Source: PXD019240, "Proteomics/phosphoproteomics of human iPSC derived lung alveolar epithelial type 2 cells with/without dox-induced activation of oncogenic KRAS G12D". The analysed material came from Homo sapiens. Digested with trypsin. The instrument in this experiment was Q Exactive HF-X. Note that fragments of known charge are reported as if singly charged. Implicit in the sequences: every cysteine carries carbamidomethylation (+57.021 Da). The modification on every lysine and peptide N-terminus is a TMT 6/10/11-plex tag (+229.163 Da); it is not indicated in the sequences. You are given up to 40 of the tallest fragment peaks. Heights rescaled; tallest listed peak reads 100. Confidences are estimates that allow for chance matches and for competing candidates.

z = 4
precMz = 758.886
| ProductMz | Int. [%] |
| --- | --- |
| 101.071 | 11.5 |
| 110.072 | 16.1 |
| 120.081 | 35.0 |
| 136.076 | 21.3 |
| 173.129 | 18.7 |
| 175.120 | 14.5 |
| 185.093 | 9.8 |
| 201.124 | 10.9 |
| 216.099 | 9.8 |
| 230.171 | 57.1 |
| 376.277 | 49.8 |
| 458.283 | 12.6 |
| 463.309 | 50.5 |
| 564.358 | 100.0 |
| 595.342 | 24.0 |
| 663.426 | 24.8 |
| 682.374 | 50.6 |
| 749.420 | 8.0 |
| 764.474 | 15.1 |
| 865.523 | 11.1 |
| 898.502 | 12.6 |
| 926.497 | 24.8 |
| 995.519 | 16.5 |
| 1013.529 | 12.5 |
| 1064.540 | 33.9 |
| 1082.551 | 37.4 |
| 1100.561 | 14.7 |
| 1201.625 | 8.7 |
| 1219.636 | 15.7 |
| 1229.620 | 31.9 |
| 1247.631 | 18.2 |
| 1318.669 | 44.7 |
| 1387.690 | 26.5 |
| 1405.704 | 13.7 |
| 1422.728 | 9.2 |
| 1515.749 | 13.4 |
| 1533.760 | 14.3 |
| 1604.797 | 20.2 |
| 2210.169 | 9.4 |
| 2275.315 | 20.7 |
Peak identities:
ion	m/z
Imm-Q	101.071
Imm-H	110.072
Imm-F	120.081
internal-TV-CO	173.129
internal-SP	185.093
internal-TV	201.124
internal-SQ	216.099
intact tag	230.171
y1	376.277
b2	458.283
y2	463.309
y3	564.358
b3	595.342
y4	663.426
b4	682.374
y5	764.474
y6	865.523
a6	898.502
b6	926.497
b7-H2O	995.519
b7	1013.529
b8-H2O	1082.551
b8	1100.561
a9	1219.636
b9-H2O	1229.620
b9	1247.631
b10	1318.669
b11-H2O	1387.690
b11	1405.704
b12-H2O	1515.749
b12	1533.760
b13	1604.797
Peptide: VEHSPFSSFASQASGSSSSATTVTSK
Match confidence: firm
Modifications: only the fixed ones | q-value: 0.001 | Taxon: Homo sapiens | Stretches of unproven order: V1-E2, P5-F6, S14-A20